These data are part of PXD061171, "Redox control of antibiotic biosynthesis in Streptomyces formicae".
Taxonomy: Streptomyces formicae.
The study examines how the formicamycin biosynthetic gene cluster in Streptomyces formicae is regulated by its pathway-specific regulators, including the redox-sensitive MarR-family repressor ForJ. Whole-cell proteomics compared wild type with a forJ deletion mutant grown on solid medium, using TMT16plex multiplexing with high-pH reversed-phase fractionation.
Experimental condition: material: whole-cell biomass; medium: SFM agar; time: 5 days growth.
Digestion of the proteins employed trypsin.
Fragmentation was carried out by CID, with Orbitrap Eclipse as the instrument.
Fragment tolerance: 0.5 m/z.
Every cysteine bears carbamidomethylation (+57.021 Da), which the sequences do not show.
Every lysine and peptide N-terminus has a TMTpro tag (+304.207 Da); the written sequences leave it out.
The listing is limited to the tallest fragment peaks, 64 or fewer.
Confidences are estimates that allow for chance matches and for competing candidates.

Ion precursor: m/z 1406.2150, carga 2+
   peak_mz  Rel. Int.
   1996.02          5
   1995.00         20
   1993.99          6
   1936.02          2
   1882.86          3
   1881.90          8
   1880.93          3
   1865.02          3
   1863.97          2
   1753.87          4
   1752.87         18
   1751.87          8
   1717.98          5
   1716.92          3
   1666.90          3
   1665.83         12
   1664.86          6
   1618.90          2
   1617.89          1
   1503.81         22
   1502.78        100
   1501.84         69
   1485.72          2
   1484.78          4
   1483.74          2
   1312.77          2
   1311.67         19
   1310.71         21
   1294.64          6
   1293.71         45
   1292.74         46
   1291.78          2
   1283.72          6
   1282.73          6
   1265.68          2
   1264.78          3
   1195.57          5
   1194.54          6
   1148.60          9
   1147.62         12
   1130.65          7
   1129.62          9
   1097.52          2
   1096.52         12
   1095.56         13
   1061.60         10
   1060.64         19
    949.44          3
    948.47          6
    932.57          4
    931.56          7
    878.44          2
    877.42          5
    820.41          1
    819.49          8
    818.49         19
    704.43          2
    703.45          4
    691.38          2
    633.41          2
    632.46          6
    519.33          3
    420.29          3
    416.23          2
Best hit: DVIADLESYPPLVFAGECDQLR
Estimated probability: 99%
Modified residues: only the fixed ones | Elemental formula: C119[13C]7H196N28[15N]2O40S | Intensity explained: 62% | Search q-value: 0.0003 | Precursor neutral mass: 2810.415 Da | Order taken from the database: P10-L12, C18-D19, Q20-R22
Assigned peaks: 416.23 = y3, 420.29 = b1, 519.33 = b2, 632.46 = b3, 633.41 = b3 M+1, 691.38 = y5, 703.45 = b4, 704.43 = b4 M+1, 818.49 = b5, 819.49 = b5 M+1, 820.41 = y6, 877.42 = y7, 878.44 = y7 M+1, 931.56 = b6, 932.57 = b6 M+1, 948.47 = y8, 949.44 = y8 M+1, 1060.64 = b7, 1061.60 = b7 M+1, 1095.56 = y9, 1129.62 = b8-H2O, 1147.62 = b8, 1148.60 = b8 M+1, 1194.54 = y10, 1195.57 = y10 M+1, 1282.73 = a9, 1292.74 = b9-H2O, 1293.71 = b9-H2O M+1, 1310.71 = b9, 1311.67 = b9 M+1, 1483.74 = y13-H2O, 1484.78 = y13-NH3, 1485.72 = y13-NH3 M+1, 1501.84 = y13, 1617.89 = b12, 1664.86 = y14, 1716.92 = b13, 1751.87 = y15, 1880.93 = y16, 1993.99 = y17